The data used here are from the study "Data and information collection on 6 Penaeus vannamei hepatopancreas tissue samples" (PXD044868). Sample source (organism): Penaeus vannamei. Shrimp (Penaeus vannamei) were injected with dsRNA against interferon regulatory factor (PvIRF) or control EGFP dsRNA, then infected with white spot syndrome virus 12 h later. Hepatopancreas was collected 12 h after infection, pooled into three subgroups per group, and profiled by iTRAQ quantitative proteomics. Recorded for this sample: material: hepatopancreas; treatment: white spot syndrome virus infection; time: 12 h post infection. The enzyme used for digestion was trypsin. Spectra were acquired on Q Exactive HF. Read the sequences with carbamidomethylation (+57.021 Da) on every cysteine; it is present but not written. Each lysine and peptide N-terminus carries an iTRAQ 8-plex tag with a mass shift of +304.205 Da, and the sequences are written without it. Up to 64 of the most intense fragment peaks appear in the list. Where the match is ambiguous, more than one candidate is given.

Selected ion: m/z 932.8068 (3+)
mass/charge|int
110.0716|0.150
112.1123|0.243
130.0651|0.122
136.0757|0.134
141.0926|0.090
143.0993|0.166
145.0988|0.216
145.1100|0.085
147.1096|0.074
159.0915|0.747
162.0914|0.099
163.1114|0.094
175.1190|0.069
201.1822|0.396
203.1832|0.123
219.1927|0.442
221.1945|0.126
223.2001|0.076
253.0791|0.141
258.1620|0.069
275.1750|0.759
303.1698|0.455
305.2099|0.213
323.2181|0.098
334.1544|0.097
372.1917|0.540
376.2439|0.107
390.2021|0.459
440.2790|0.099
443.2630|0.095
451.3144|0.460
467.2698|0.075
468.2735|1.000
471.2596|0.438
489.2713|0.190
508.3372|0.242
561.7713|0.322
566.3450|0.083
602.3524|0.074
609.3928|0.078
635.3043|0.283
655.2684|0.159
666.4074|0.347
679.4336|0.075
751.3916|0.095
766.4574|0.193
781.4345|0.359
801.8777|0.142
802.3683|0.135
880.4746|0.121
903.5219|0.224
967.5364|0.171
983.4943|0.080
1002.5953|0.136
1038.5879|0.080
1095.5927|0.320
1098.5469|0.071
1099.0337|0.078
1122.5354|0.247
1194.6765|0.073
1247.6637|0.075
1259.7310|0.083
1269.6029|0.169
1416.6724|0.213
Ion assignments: 451.3144 = y(1) +K, 508.3372 = y(2) +G, 666.4074 = y(4) +GT, 781.4345 = y(5) +N(+0.98), 967.5364 = y(7) +SV, 1095.5927 = y(9) +GA, 468.2735 = b(1) +Y, 751.3916 = b(4) +PAD, 1122.5354 = b(7) +ENQ, 1269.6029 = b(8) +F, 1416.6724 = b(9) +F, 440.2790 = a(1), 655.2684 = internal PADENQ, 136.0757 = imm. Y, 159.0915 = imm. W, 305.2099 = intact tag
Match: YPADENQFFWVGASVN(+0.98)GTGK [confident]
Calculated monoisotopic mass: 2795.4016 Da
Mass error: -1.1 ppm
Matched intensity: 37%
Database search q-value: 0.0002
Observed mass: 2795.399 Da
Residues the ladder does not order: P2-D4, E5-Q7, W10-V11, G12-A13, S14-V15, G17-T18